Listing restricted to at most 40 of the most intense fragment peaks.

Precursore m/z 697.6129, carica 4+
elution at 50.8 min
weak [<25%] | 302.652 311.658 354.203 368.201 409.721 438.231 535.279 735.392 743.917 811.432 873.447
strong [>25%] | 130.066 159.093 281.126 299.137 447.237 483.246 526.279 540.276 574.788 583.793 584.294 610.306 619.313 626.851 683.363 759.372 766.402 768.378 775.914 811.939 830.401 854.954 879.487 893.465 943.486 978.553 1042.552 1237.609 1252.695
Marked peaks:
mz,ion
483.246,y4
584.294,y5 +T
683.363,y6 +V
830.401,y7 +M[Oxidation]
943.486,y8 +I
1042.552,y9 +V
1252.695,y11 +PL
626.851,y11++
775.914,y14++ +PSN
811.432,y15++ +A
854.954,y16++ +S
535.279,b5
311.658,b6++ +S
735.392,b7 +L
368.201,b7++
893.465,b9 +TG
447.237,b9++
540.276,b10++ +W
583.793,b11++ +S
1237.609,b12 +A
619.313,b12++
768.378,b15++ +PSN
873.447,b17++ +PL
766.402,y7-CH4SO
879.487,y8-CH4SO
978.553,y9-CH4SO
743.917,y14-CH4SO++
302.652,b6-H2O++
409.721,b8-H2O++
438.231,b9-H2O++
574.788,b11-H2O++
610.306,b12-H2O++
759.372,b15-H2O++
281.126,PSN-H2O internal
299.137,PSN internal
159.093,W immonium
811.939,y15++ iso1
Rank 1: GSRPHSLTGWSAPSNPLVIM[Oxidation]VTGNHR
ID confidence: 99%
Theoretical neutral mass: 2786.4035 Da; Error: +6.8 ppm; Cleavages seen: 14 of 25; Organism: Homo sapiens; Order not shown by the fragments: G1-H5, T8-G9, P13-N15, P16-L17, G23-R26

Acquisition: Derived from Homo sapiens. The proteins were cleaved with trypsin. Acquired with HCD fragmentation.